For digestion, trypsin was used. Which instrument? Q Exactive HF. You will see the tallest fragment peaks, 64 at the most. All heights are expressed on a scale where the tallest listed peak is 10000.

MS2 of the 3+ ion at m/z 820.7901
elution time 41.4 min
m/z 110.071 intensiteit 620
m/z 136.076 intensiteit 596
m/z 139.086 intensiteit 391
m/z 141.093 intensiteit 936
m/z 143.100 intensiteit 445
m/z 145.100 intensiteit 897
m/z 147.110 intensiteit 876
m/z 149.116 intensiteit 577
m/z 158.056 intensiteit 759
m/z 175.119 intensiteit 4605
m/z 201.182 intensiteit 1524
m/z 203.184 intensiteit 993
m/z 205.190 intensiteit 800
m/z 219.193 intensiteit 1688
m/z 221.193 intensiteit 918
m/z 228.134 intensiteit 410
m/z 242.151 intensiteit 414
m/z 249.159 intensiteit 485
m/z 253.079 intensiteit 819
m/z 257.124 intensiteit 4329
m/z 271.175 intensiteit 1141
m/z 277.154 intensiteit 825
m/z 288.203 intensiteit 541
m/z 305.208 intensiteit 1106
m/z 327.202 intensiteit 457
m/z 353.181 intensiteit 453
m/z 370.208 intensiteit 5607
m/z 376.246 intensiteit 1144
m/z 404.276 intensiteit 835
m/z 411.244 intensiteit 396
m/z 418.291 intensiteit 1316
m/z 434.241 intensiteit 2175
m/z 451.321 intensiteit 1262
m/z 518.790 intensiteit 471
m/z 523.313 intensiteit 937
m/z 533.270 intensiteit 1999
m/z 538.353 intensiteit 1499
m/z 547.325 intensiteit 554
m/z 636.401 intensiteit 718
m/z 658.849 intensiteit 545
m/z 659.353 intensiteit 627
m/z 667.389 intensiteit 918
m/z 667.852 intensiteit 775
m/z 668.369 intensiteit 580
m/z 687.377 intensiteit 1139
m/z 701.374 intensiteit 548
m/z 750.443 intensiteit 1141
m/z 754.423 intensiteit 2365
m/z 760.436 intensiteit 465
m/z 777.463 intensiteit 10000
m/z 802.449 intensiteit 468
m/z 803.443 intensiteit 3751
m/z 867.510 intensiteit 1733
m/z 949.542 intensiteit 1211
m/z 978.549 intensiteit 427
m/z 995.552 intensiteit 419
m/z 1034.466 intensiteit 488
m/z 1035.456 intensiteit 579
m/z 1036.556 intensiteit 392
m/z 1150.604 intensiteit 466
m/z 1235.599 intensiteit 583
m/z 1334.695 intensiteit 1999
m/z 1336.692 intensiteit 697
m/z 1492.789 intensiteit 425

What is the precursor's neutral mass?
Neutral mass: 2459.348 Da; formula: (m/z − 1.00728) × 3.

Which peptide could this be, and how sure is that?
[iTRAQ8plex]-AFLNAQSGGTTLQLSESK[iTRAQ8plex]
Certainty: firm, 99%

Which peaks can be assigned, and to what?
754.42 [y4] | 1334.70 [b11-H2O] | 867.51 [y5] | 538.35 [y2] | 451.32 [y1] | 949.54 [b6] | 376.25 [b1] | 750.44 [b4] | 523.31 [b2] | 667.39 [y3] | 636.40 [b3] | 1150.60 [b9] | 978.55 [y6-NH3] | 995.55 [y6] | 1036.56 [b7]